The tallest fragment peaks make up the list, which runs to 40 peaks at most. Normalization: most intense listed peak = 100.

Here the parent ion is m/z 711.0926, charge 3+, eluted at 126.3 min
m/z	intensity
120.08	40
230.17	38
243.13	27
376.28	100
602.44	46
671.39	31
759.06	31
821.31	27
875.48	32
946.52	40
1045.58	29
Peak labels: Imm-F = 120.08, whole tag = 230.17, internal-IE = 243.13, y1 = 376.28, y3 = 602.44, b4 = 671.39, b6 = 875.48, b7 = 946.52, b8 = 1045.58
Peptide call: [+229.1629]-AIEQFGAVIEELLLK[+229.1629]
P(correct): 90%
Chemical formula: C94[13C]8H169N19[15N]2O27
Theoretical neutral mass: 2130.2706 Da
Precursor error: -6.9 ppm
Intensity explained: 87%
Protein: Very long-chain specific acyl-CoA dehydrogenase, mitochondrial (acadvl, A0AB32TU96)
Residues: 544-558
Stretches of unproven order: A1-Q4, F5-G6, I9-L12

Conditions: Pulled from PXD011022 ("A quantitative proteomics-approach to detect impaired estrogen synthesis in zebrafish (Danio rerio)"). Sample species: Danio rerio. Experimental condition: material: liver; time: 21 days exposure. Peptides were produced with trypsin as the protease. The mass spectrometer was Q Exactive.